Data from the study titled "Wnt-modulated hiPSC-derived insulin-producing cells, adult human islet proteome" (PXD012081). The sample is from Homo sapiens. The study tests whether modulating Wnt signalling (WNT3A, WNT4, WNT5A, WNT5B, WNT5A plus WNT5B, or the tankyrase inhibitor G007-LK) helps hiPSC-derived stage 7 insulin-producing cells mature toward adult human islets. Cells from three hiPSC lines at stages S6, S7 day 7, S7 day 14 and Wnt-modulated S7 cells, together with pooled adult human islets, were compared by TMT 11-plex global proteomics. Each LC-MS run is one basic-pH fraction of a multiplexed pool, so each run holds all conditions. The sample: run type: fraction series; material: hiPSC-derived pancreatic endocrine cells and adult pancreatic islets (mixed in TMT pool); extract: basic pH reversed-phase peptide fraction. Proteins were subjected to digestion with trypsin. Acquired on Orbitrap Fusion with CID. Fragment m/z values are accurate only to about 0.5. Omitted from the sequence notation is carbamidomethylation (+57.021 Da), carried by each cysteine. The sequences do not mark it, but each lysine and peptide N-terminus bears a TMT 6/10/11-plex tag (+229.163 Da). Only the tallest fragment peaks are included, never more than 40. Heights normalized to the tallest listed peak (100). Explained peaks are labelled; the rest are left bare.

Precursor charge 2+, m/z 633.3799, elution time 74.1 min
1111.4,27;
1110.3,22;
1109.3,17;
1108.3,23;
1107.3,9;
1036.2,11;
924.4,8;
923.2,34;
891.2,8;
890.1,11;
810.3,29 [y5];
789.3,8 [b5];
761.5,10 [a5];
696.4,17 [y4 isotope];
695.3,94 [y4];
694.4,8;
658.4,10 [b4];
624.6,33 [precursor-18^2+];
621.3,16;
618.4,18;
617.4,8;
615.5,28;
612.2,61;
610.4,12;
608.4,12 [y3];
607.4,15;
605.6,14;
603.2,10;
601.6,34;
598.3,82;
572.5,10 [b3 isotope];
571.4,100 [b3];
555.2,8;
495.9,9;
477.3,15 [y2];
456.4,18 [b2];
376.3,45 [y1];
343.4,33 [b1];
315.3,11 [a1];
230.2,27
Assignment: LIDSMTK
Probability: 0.99
Formula: C50[13C]8H102N10[15N]2O16S
Error: -1.1 ppm
Share of listed intensity explained: 46%
Bonds covered: 6 of 6
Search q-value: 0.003
Measured neutral mass: 1264.745 Da
Order not fixed by the main ion series: none